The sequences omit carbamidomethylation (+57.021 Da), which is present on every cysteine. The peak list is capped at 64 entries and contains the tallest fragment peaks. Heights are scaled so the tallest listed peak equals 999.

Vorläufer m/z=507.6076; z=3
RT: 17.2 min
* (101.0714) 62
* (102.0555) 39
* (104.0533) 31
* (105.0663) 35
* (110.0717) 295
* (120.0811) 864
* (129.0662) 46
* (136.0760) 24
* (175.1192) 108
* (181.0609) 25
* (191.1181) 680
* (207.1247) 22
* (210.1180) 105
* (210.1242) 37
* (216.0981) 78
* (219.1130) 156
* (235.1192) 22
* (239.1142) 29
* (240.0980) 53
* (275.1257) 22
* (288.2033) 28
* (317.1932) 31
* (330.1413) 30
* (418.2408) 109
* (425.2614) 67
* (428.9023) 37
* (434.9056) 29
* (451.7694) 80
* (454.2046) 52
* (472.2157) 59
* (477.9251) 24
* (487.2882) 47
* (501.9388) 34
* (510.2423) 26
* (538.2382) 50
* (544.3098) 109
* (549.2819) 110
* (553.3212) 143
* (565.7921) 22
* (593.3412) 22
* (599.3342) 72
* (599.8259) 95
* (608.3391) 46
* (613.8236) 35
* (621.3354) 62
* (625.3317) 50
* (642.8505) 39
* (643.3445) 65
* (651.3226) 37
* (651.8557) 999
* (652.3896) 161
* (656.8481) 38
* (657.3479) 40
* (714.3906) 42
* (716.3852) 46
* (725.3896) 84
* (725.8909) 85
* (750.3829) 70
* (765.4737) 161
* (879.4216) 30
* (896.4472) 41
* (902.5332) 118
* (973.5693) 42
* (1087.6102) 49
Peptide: AFSQNAHLVQHLR
Reliability: near certain, 99%
Chemical formula: C67H105N23O18 | Matched intensity: 75% | Bond coverage: 12 of 12 | Protein: Zinc finger protein 570 (ZNF570, Q96NI8) | Location: 282-294 | Organism: Homo sapiens | Measured neutral mass: 1519.801 Da | Order taken from the database: none
Interpreted peaks:
m/z 101.0714: immonium Q
m/z 110.0717: immonium H
m/z 120.0811: immonium F
m/z 175.1192: y1+
m/z 191.1181: a2+
m/z 216.0981: int SQ
m/z 219.1130: b2+
m/z 288.2033: y2+
m/z 330.1413: int SQN
m/z 425.2614: y3+
m/z 434.9056: y11+++
m/z 451.7694: y7++
m/z 487.2882: y8++
m/z 544.3098: y9++
m/z 553.3212: y4+
m/z 599.8259: y10-NH3++
m/z 608.3391: y10++
m/z 642.8505: y11-H2O++
m/z 643.3445: y11-NH3++
m/z 651.8557: y11++
m/z 652.3896: y5+
m/z 716.3852: y12-H2O++
m/z 725.3896: y12++
m/z 725.8909: y12++ iso1
m/z 765.4737: y6+
m/z 902.5332: y7+
m/z 973.5693: y8+
m/z 1087.6102: y9+

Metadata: The analysed material came from Homo sapiens. The sample: strain: U2OS; material: cells; method: Q Exactive HF; fraction: F6. The peptides come from proteins digested with trypsin. Dissociation method: HCD.